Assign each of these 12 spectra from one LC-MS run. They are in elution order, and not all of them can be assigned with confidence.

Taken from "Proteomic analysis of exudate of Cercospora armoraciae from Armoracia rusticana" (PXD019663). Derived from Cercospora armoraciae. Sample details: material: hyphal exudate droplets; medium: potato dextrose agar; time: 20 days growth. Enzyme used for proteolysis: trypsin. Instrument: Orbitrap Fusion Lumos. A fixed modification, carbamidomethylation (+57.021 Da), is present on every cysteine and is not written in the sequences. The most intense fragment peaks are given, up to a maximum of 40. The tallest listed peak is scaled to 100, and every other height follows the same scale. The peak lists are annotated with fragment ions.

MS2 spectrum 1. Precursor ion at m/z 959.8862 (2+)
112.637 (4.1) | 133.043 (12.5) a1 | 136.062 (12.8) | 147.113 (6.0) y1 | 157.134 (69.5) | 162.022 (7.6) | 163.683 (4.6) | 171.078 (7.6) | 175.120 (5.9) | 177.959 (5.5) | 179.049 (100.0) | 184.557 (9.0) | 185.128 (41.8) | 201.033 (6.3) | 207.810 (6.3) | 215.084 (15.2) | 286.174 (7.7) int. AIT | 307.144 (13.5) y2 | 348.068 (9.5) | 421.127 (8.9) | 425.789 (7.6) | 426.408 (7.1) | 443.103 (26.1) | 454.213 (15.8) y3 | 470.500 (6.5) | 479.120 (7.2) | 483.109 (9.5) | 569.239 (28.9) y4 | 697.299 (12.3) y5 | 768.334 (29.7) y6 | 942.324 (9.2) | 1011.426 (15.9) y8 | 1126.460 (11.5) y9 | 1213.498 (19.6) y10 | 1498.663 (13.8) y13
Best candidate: CVCAITSDDQAQDFCK picked at isotope +1
Certainty: 90%

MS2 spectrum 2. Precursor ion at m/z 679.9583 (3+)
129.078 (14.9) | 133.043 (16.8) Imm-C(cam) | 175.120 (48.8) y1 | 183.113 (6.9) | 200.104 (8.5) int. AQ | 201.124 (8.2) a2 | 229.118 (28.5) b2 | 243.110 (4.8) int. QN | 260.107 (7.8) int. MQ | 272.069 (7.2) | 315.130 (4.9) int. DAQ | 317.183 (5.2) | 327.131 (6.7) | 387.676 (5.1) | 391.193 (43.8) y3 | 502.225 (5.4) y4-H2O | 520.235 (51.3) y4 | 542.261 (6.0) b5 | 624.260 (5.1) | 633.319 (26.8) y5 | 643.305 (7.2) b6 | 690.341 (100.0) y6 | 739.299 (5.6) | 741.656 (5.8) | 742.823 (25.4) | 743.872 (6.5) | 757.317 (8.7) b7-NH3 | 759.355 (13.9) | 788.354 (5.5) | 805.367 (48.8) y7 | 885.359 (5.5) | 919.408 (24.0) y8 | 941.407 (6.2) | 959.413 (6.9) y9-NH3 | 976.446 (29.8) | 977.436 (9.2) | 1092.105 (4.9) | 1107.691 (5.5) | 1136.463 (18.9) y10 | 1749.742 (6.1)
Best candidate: LDAQNTMQCGNN(deam)GLETDR
Certainty: 99%

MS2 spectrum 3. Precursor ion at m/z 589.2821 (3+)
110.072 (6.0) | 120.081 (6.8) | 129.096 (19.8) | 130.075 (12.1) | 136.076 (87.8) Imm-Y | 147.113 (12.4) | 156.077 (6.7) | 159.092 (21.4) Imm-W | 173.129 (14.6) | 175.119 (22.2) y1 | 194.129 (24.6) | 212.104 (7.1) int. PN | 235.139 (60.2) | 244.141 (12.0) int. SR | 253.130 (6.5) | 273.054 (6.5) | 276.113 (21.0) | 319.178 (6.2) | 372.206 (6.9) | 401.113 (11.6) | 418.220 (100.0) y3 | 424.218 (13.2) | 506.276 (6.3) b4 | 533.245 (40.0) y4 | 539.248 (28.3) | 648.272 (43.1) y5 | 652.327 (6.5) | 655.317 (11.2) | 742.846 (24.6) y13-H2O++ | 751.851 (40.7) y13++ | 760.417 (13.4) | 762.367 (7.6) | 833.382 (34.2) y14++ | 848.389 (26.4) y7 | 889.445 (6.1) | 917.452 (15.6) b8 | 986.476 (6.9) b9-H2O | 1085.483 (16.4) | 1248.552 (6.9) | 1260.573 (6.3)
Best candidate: VYSRPNAESIDDWGR picked at isotope +1
Certainty: 99%

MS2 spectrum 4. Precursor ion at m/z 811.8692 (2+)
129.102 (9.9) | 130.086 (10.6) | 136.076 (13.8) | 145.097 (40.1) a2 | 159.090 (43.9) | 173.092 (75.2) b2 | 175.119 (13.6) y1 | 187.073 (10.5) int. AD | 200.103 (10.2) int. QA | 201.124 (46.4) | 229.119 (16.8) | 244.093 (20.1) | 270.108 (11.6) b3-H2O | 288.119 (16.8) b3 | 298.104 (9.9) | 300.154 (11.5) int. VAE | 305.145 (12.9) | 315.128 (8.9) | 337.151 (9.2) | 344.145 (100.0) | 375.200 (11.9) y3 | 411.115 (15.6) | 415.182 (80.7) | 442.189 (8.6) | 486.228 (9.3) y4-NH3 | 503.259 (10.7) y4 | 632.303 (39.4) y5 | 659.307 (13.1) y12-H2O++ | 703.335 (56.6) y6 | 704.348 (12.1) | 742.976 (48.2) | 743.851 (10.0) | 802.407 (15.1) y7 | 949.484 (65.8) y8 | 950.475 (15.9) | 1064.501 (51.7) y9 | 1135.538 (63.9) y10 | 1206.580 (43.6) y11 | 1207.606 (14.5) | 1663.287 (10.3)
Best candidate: TADQ(deam)AADFVAEQAER
Certainty: 80%
Other candidates: TADQAADFVAEQAER picked at isotope +1 10%

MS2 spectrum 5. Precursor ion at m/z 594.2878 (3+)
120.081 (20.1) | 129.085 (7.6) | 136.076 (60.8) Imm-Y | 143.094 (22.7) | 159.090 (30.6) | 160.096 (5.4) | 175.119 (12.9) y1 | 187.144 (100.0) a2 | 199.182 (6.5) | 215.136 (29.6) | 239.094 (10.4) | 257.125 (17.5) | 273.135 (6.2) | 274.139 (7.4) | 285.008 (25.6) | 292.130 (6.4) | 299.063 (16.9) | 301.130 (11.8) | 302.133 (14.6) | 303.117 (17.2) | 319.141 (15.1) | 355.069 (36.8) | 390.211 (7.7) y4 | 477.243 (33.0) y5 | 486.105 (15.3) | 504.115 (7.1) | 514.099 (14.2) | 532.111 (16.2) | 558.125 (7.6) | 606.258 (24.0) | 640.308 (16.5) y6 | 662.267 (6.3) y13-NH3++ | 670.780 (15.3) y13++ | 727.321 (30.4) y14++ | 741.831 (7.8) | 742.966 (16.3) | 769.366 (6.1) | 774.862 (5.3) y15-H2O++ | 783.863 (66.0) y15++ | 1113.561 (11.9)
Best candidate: TLLLEQGGGSYYSTGGR and a sodium ion in place of a proton (+21.982 Da), position not fixed by the fragments
Certainty: 40%

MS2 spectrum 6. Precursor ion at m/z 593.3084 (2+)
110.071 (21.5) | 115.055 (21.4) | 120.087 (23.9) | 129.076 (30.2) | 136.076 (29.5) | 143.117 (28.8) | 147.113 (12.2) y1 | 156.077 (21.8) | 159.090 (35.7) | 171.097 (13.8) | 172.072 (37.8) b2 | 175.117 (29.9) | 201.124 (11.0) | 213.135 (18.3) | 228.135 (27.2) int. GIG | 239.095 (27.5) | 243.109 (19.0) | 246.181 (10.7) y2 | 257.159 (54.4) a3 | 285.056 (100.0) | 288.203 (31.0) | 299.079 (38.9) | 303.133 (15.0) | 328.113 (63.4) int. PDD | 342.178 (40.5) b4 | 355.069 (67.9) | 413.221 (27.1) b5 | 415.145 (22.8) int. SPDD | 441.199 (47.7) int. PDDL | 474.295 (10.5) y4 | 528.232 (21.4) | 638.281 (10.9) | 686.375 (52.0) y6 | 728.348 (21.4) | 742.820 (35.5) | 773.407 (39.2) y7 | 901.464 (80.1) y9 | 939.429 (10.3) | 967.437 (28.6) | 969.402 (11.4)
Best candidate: (carb)-AGIGASPDDLVK
Certainty: 90%

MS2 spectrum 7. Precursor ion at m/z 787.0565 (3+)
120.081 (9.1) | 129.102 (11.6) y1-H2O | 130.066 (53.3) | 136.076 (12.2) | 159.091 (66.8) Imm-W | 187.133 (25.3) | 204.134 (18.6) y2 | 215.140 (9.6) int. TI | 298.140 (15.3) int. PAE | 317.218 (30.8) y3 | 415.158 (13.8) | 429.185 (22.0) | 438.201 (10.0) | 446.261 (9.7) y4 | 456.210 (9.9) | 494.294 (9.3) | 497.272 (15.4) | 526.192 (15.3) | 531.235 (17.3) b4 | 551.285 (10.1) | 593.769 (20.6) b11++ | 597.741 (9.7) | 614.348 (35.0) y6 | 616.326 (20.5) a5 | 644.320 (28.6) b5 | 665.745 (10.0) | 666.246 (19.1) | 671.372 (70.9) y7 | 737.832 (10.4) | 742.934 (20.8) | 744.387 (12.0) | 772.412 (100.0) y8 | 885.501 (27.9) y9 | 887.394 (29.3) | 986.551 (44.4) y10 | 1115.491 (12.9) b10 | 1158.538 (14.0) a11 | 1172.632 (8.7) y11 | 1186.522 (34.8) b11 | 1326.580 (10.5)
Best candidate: MRDQIQN(deam)GGNAWTITGPAELGK picked at isotope +1
Certainty: 85%

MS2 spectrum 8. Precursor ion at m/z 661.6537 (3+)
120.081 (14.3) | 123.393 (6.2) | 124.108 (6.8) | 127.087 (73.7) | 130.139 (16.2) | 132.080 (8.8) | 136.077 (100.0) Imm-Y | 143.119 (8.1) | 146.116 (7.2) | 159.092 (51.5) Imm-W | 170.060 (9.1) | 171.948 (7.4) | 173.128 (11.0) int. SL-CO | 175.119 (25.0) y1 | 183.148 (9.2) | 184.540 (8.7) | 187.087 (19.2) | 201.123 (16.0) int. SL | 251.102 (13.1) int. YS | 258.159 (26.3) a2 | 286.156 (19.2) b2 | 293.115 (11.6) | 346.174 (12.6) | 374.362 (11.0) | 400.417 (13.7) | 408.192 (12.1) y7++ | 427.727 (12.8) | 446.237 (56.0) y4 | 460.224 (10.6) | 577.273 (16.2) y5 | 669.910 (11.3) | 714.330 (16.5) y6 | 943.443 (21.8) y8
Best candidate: VWYSLYDLQTHMPSSR
Certainty: 90%

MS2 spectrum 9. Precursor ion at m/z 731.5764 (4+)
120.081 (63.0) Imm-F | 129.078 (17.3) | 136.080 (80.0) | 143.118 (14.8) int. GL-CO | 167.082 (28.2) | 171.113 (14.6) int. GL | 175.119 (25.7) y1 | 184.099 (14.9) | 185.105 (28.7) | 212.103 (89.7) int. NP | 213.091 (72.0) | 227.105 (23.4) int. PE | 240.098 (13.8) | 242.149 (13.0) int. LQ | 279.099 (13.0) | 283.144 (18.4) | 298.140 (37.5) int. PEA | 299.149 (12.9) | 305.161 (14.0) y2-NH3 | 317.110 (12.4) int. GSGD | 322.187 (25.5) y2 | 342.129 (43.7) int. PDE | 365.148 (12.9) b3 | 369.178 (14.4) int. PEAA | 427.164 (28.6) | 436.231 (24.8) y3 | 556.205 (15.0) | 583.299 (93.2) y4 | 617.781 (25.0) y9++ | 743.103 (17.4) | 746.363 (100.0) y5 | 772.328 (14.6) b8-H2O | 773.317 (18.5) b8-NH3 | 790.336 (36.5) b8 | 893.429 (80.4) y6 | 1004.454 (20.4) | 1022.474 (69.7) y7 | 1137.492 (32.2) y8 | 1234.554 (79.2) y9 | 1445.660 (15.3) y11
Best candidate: YSNPEAAGLQQGSGDPNPDEFYFNFR picked at isotope +3
Certainty: 85%

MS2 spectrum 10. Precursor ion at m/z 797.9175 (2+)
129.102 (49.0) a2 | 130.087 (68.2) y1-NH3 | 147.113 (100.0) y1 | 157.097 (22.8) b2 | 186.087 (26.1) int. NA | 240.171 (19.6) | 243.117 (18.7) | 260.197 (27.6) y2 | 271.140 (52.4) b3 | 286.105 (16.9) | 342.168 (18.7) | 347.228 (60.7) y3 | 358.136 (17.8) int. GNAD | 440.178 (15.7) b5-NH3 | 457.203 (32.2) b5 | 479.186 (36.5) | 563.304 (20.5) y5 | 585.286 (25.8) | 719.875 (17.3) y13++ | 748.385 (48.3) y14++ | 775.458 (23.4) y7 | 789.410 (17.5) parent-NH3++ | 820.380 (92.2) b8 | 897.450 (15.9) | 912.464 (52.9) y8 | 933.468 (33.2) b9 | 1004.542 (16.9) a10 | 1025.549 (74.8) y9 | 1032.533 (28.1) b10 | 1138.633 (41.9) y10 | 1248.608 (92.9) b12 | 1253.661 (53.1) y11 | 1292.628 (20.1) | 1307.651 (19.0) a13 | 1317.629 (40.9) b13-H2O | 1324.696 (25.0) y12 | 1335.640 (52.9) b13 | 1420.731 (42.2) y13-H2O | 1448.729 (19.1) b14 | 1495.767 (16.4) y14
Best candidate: VGNADIIDLVTDSIK plus a sodium ion in place of a proton (+21.982 Da), site not determined
Certainty: 90%

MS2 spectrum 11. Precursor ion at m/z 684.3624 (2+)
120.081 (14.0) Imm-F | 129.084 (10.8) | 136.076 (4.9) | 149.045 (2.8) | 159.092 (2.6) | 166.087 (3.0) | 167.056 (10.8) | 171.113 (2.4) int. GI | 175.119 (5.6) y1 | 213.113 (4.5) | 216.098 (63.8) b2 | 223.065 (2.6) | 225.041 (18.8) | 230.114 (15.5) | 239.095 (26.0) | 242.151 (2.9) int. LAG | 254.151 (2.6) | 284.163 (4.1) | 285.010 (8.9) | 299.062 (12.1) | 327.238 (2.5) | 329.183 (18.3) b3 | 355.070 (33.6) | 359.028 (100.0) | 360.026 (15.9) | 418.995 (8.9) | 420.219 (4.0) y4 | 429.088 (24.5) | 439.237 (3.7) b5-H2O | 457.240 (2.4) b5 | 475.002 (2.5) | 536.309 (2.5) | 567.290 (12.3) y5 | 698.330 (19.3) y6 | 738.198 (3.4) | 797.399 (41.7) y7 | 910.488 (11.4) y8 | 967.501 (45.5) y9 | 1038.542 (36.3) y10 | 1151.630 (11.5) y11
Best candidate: TNLAGIVMFGSTR picked at isotope +1
Certainty: 99%

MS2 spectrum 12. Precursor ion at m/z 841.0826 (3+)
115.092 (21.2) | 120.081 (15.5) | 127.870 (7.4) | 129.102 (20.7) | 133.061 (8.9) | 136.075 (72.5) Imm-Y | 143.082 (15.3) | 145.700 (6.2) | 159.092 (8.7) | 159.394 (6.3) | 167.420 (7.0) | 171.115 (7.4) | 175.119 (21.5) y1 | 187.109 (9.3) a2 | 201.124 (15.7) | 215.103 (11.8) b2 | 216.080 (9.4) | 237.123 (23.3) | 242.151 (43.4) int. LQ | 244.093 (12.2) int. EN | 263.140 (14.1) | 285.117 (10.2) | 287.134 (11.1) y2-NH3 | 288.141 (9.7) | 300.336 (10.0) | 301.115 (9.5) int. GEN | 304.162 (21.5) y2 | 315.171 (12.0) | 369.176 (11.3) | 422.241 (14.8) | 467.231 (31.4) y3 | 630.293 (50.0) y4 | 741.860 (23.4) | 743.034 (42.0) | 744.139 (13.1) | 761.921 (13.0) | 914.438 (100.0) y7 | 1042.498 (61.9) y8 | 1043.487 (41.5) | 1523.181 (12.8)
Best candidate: VDLPGVGENLQDQLQGNIYYER picked at isotope +1
Certainty: 85%